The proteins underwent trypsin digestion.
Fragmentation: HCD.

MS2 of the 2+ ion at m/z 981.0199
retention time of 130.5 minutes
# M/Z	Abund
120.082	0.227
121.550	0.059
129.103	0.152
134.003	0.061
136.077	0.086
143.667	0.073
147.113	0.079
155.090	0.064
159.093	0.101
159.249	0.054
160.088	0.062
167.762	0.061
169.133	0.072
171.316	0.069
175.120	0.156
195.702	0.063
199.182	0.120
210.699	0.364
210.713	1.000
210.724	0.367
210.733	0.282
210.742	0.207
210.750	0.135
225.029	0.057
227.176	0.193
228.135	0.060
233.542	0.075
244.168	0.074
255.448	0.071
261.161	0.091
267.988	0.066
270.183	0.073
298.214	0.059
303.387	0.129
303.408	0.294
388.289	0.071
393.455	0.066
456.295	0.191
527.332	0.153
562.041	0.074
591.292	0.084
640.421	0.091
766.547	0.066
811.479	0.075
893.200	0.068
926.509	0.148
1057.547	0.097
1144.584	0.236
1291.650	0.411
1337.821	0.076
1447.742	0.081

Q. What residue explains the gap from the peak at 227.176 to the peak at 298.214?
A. The gap comes to 71.038. The residue that fits is alanine (A), residue mass 71.037.

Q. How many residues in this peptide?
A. The peptide is 19 residues long.

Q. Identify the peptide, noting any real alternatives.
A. LIATDGVFSMDGNIAPLAR
Certainty: 0.99

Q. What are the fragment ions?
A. 120.082 is Imm-F; 175.120 is y1; 199.182 is a2; 227.176 is b2; 298.214 is b3; 456.295 is y4; 527.332 is y5; 640.421 is y6; 811.479 is y8; 926.509 is y9; 1057.547 is y10; 1144.584 is y11; 1291.650 is y12; 1447.742 is y14

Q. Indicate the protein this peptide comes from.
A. 2-amino-3-ketobutyrate coenzyme A ligase, mitochondrial (Gcat, Q9VTN9), residues 196 to 214.

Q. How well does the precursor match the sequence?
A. The error is +8.4 ppm relative to the theoretical m/z of 981.0117.